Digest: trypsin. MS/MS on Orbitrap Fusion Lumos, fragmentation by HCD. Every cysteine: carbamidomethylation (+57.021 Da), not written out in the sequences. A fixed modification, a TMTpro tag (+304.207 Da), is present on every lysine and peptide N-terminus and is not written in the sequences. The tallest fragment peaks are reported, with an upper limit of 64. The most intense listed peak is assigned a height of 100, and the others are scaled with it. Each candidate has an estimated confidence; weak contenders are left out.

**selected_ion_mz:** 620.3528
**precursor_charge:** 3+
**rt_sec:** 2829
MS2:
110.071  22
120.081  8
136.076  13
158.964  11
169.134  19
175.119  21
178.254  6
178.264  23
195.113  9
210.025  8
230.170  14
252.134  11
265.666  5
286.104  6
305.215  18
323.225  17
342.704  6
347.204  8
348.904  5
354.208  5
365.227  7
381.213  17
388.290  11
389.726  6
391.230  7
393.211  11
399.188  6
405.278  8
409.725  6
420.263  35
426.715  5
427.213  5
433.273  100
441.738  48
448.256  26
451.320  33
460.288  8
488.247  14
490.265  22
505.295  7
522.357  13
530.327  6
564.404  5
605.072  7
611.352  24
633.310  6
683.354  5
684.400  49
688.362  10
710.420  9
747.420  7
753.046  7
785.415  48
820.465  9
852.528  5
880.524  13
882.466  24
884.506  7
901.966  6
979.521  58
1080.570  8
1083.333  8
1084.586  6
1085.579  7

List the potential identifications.
1. QPPGPVPPPSLPSER 99%

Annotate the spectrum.
m/z 433.273: b1
m/z 979.521: y9
m/z 684.400: b4
m/z 785.415: y7
m/z 441.738: y8^2
m/z 448.256: internal PPGPV
m/z 882.466: y8
m/z 490.265: y9^2
m/z 175.119: y1
m/z 305.215: intact tag
m/z 488.247: y4
m/z 880.524: b6
m/z 393.211: y7^2
m/z 252.134: internal PPG
m/z 688.362: y6
m/z 195.113: internal PP
m/z 405.278: a1
m/z 530.327: b2
m/z 852.528: a6

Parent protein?
ARF GTPase-activating protein GIT1 (Git1, Q68FF6), residues 482 to 496.

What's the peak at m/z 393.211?
Assignment for m/z 393.211: y7^2, i.e. the last 7 residues (PSLPSER), charge 2+.

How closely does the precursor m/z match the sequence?
A theoretical m/z of 620.3497 puts the error at +5.0 ppm.